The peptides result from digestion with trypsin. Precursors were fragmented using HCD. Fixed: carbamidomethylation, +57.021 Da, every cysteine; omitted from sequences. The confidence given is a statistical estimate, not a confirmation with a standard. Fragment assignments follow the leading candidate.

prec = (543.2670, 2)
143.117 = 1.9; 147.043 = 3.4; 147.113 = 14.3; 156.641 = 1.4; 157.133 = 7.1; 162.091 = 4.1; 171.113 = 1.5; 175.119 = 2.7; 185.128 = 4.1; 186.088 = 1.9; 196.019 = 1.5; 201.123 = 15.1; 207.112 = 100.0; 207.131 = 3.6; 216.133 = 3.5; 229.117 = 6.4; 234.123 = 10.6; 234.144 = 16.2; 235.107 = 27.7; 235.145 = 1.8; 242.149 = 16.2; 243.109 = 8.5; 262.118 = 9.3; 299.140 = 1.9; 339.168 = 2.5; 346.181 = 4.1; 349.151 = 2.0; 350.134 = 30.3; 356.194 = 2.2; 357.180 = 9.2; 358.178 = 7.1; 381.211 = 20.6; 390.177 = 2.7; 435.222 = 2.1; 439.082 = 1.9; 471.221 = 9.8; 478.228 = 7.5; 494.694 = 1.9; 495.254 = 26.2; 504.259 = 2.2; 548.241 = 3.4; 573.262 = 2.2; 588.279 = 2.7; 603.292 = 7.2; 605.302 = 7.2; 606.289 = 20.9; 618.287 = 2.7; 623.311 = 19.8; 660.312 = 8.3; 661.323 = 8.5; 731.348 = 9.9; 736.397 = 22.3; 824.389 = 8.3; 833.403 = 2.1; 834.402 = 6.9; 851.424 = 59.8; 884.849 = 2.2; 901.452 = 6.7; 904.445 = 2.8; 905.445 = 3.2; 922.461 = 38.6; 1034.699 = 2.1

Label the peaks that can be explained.
147.113 y1 | 234.144 y2 | 381.211 y3 | 495.254 y4 | 623.311 y5 | 736.397 y6 | 851.424 y7 | 922.461 y8 | 235.107 b2 | 350.134 b3 | 216.133 y2-H2O | 478.228 y4-NH3 | 605.302 y5-H2O | 606.289 y5-NH3 | 834.402 y7-NH3 | 904.445 y8-H2O | 573.262 b5-H2O | 207.112 a2 | 201.123 internal DL-CO | 229.117 internal DL | 234.123 internal NF-CO | 242.149 internal LQ | 243.109 internal QN | 262.118 internal NF | 349.151 internal NFS | 356.194 internal LQN | 390.177 internal QNF | 471.221 internal DLQN | 905.445 y8-H2O isotope

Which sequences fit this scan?
YADLQNFSK (99%)

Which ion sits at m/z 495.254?
Ion: y4. m/z: 495.254. Corresponds to the last 4 residues (NFSK), charge 1+.

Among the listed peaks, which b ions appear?
b2 and b3.